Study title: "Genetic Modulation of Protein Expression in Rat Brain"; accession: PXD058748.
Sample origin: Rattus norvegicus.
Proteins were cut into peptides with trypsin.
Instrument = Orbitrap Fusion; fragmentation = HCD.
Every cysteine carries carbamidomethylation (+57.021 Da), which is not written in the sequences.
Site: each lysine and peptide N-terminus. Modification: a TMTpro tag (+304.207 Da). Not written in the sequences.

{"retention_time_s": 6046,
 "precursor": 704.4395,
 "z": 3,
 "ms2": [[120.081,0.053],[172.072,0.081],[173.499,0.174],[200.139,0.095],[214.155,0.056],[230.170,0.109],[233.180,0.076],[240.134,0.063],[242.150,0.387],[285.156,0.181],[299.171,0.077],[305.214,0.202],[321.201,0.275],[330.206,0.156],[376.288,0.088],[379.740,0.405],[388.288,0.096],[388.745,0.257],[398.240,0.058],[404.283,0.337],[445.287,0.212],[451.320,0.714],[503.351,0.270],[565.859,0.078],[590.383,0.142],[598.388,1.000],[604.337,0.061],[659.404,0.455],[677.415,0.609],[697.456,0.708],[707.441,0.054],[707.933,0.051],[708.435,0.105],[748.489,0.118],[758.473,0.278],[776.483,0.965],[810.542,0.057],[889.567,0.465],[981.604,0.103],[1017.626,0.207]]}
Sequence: VVSSVLQLGNIVFK
Certainty: 99%
Chemical formula: C86[13C]14H169N19[15N]4O25
Mass error: -2.1 ppm
Backbone bonds with an ion: 12 of 13
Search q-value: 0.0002
Precursor neutral mass: 2110.297 Da
Residues the ladder does not order: G9-N10
Ion assignments:
| m/z | ion |
|---|---|
| 598.388 | y2 |
| 776.483 | b5 |
| 451.320 | y1 |
| 697.456 | y3 |
| 677.415 | b4 |
| 889.567 | b6 |
| 659.404 | b4-H2O |
| 242.150 | int LQ |
| 404.283 | b1 |
| 758.473 | b5-H2O |
| 503.351 | b2 |
| 1017.626 | b7 |
| 305.214 | tag ion |
| 285.156 | int LGN |
| 590.383 | b3 |
| 748.489 | a5 |
| 981.604 | y6 |
| 376.288 | a1 |
| 172.072 | int GN |
| 299.171 | int QLG |
| 398.240 | int LGNI |
| 810.542 | y4 |
| 214.155 | int LQ-CO |
| 120.081 | imm. F |